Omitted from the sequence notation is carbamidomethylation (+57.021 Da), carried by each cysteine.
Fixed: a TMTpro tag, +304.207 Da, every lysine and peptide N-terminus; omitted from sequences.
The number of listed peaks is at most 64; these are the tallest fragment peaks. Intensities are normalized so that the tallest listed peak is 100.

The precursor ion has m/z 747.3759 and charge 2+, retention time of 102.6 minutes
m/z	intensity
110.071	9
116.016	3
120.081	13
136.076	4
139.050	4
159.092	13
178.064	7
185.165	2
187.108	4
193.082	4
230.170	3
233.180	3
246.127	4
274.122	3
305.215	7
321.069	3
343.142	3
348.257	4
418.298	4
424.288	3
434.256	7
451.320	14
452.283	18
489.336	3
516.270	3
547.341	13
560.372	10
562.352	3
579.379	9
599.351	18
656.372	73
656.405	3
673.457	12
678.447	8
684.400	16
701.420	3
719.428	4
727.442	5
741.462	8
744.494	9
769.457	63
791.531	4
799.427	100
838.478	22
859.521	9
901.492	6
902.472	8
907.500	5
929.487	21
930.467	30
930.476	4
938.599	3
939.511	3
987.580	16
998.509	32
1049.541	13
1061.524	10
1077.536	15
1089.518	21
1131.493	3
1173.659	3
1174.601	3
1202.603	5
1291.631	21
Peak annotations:
* 193.082 = y2 +SS
* 452.283 = b1 +F
* 599.351 = b2 +F
* 656.372 = b3 +G
* 769.457 = b4 +L
* 929.487 = b5 +C
* 1089.518 = b6 +C
* 1202.603 = b7 +L
* 424.288 = a1
* 741.462 = a4
* 901.492 = a5
* 1061.524 = a6
* 1174.601 = a7
* 120.081 = immonium F
* 305.215 = tag ion
Proposed peptide: FFGLCCLVSS
Estimated probability: 0.99
Modifications: only the fixed ones | Molecular formula: C61[13C]7H105N13[15N]2O18S2 | Calculated monoisotopic mass: 1492.7379 Da | Error: -0.4 ppm | Bonds covered: 8 of 9 | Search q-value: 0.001 | Protein match: Regulator of G-protein signaling 7-binding protein (Rgs7bp, Q5FVH8) | Protein positions: 248-257 | Organism: Rattus norvegicus | Observed mass: 1492.737 Da

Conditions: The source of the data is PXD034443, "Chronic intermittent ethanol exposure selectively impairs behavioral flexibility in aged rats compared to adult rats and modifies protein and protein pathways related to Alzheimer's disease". Organism(s): Rattus norvegicus. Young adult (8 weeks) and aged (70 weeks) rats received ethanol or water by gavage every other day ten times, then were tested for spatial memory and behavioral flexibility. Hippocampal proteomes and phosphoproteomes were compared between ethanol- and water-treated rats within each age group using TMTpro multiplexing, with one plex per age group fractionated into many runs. The protease used was trypsin. The experiment used Q Exactive HF as its mass spectrometer.